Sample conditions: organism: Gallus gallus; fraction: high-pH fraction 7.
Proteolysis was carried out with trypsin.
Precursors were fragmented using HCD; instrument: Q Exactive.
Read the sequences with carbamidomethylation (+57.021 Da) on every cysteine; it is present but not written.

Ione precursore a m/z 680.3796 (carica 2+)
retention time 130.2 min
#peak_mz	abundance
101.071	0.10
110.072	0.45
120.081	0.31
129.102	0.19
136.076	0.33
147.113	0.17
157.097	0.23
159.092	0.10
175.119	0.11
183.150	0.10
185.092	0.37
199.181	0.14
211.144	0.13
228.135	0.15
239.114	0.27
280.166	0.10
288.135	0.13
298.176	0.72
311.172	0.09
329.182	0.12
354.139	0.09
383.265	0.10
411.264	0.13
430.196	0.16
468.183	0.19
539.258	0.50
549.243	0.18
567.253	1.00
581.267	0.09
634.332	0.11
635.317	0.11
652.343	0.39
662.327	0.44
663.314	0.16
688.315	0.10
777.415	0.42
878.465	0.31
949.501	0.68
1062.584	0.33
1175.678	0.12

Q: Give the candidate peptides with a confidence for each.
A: SPLIATPTFVADK [near certain]

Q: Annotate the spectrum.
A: 147.113 y1 +K, 777.415 y7, 878.465 y8 +T, 949.501 y9 +A, 1062.584 y10 +I, 1175.678 y11 +L, 185.092 b2 +SP, 298.176 b3 +L, 411.264 b4 +I, 129.102 y1-H2O, 280.166 b3-H2O, 157.097 a2, 383.265 a4, 120.081 imm F

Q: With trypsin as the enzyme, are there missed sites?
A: No site was missed.

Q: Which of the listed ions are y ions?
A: y1, y7, y8, y9, y10 and y11.

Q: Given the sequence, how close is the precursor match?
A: Theoretical m/z 680.3796; mass error +0.1 ppm.

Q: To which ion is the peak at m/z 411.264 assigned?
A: The identity of the m/z 411.264 peak is b4: the first 4 residues (SPLI), charge 1+.